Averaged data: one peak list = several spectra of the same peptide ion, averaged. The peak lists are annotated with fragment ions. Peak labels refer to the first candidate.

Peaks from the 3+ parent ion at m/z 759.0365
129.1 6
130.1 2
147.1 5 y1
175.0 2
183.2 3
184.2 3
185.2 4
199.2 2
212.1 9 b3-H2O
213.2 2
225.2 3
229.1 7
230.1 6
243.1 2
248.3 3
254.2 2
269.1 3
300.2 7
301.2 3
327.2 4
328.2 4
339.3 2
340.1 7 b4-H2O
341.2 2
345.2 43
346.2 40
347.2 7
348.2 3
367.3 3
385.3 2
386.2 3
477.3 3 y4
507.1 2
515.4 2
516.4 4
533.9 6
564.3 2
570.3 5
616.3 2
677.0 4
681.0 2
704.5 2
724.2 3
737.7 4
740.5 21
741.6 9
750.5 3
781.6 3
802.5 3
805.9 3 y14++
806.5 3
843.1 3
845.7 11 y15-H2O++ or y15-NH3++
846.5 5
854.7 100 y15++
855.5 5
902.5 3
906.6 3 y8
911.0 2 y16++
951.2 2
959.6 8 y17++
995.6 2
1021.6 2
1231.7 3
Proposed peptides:
- AGTQPIPPLQNHDATQEENSK (near certain)
Modifications: none
Matched intensity: 35%
Bonds covered: 7 of 20

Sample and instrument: In terms of species, the sample is from Zea mays. Fragmented using HCD. Fragments were measured at unit resolution, so match them within 0.5 m/z.